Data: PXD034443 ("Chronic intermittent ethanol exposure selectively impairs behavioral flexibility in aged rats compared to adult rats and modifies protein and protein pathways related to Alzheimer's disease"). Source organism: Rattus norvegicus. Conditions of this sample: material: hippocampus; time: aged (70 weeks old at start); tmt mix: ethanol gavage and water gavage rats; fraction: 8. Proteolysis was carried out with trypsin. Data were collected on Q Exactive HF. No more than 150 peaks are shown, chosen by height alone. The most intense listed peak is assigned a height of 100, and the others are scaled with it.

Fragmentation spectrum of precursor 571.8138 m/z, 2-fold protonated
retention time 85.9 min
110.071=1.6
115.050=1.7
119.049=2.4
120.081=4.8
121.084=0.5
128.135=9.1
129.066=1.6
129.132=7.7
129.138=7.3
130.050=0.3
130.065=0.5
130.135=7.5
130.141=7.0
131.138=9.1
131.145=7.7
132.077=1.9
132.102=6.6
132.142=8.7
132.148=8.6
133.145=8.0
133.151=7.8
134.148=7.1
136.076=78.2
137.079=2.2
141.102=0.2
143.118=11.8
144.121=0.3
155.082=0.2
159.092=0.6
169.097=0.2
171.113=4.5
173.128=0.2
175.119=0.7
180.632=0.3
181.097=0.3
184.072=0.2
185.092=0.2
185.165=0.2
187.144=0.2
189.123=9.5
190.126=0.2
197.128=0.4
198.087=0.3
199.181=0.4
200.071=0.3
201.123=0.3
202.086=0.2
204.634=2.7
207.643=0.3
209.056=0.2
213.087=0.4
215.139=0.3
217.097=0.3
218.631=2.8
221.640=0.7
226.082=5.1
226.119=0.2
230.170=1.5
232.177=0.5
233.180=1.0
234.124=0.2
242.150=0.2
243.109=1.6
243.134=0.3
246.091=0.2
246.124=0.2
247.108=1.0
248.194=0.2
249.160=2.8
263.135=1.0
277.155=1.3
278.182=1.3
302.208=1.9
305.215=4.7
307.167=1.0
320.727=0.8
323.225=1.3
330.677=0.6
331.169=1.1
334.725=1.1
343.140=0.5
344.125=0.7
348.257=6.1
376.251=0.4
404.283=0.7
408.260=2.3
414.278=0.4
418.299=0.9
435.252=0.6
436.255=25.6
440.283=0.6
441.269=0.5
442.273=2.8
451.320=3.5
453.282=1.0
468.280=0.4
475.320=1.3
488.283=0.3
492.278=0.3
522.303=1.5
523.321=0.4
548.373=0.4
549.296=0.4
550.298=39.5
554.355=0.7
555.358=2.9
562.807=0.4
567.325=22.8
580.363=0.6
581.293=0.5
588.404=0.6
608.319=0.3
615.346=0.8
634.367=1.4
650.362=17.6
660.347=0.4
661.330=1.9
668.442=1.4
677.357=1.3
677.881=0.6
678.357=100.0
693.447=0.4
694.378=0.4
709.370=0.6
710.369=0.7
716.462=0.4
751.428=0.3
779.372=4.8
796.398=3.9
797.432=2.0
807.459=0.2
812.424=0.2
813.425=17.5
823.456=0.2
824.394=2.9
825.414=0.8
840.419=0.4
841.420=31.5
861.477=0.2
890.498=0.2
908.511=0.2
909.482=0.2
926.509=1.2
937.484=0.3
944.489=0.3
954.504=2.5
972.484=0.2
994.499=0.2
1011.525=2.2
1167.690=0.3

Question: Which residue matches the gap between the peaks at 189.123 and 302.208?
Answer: Delta = 113.085; match: leucine or isoleucine (L/I) (residue mass 113.084).

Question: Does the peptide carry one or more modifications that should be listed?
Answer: The answer is yes: a TMTpro tag on the N-terminus.

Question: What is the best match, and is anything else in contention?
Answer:
1. [TMTpro]-MNQYLGI (confidence 99%)

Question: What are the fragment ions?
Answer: 128.135 tag reporter, 129.132 tag reporter, 129.138 tag reporter, 130.135 tag reporter, 130.141 tag reporter, 131.138 tag reporter, 131.145 tag reporter, 132.142 tag reporter, 132.148 tag reporter, 133.145 tag reporter, 133.151 tag reporter, 134.148 tag reporter, 136.076 immonium Y, 137.079 immonium Y isotope, 171.113 y2-H2O, 189.123 y2, 190.126 y2 isotope, 243.109 internal NQ, 249.160 internal YL-CO, 277.155 internal YL, 302.208 y3, 305.215 whole tag, 408.260 a1, 436.255 b1, 522.303 a2, 550.298 b2, 562.807 parent-H2O 2+, 650.362 a3, 660.347 b3-H2O, 661.330 b3-NH3, 678.357 b3, 813.425 a4, 824.394 b4-NH3, 841.420 b4, 926.509 a5, 937.484 b5-NH3, 954.504 b5, 994.499 b6-NH3, 1011.525 b6

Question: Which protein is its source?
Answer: Tryptophan 5-hydroxylase 2 (Tph2, Q8CGU9), residues 479 to 485.

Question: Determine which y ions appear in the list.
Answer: y2 and y3.

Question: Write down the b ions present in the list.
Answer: b1, b2, b3, b4, b5 and b6.